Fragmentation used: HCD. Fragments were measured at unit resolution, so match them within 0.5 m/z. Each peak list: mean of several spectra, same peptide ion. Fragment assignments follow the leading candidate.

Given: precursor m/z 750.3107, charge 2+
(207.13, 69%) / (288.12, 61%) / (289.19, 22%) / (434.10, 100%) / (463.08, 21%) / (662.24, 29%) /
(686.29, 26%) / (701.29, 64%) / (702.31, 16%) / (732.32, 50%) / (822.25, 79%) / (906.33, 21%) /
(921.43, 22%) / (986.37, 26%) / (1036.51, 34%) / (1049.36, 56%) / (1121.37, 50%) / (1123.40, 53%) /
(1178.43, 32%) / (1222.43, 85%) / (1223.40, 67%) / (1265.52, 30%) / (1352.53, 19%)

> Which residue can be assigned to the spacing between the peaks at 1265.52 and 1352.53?
The match is serine (S): gap 87.01, residue mass 87.03.

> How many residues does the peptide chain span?
The peptide is 12 residues long.

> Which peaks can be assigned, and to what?
288.12: y2 +LR
701.29: y5 +SYY
1049.36: y8 +SNM[Oxidation]
1178.43: y9 +E
1265.52: y10 +S
1352.53: y11 +S
207.13: a2
702.31: y5 isotope

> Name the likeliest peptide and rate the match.
* M[Oxidation]SSESNM[Oxidation]SYYLR (0.99)

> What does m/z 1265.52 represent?
You are looking at y10 at m/z 1265.52, which corresponds to the last 10 residues (SESNMSYYLR), charge 1+.